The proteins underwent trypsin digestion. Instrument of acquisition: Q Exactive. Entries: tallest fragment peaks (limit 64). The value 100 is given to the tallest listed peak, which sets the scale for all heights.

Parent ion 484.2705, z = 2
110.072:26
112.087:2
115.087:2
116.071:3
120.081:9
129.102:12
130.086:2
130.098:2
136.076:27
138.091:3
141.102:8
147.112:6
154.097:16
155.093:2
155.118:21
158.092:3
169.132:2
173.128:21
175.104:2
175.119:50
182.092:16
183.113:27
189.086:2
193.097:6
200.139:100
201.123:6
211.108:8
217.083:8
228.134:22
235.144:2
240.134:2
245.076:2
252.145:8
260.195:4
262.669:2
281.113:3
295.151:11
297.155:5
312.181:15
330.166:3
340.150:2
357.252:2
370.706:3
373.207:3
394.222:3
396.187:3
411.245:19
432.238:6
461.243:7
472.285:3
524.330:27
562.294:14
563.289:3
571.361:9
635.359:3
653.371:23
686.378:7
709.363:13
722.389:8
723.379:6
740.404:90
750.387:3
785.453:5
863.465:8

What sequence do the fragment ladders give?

The precursor m/z of 484.2705 at charge 2+ translates to a neutral mass of 966.526 Da.

y ions, from the C-terminus, starting at water plus a proton (19.018):
y1 175.119: +156.101 = R
y2 312.181: +137.062 = H
y3 411.245: +99.064 = V
y4 524.330: +113.085 = L/I
y5 653.371: +129.041 = E
y6 740.404: +87.033 = S
Step from the last y ion to MH+: 227.13 = a gap that may be A + R, or L/I + N, or Q + V (this step gives no order)

Partial sequence: <227.13>SELVHR. I and L are not distinguished.

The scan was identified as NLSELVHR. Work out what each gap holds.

NL weighs 227.127, for the gap of 227.13.
Peptide mass: 966.525 Da (calculated).

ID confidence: 99%
Fragment matches: 110.072 imm(H) | 112.087 imm(R-NH3) | 158.092 y1-NH3 | 173.128 int(LS-CO) | 175.119 y1 | 183.113 int(LS-H2O) | 189.086 int(SE-CO) | 200.139 a2 | 201.123 int(LS) | 211.108 b2-NH3 | 217.083 int(SE) | 228.134 b2 | 262.669 y4++ | 295.151 y2-NH3 | 297.155 b3-H2O | 312.181 y2 | 330.166 int(LSE) | 370.706 y6++ | 394.222 y3-NH3 | 411.245 y3 | 524.330 y4 | 635.359 y5-H2O | 653.371 y5 | 722.389 y6-H2O | 723.379 y6-NH3 | 740.404 y6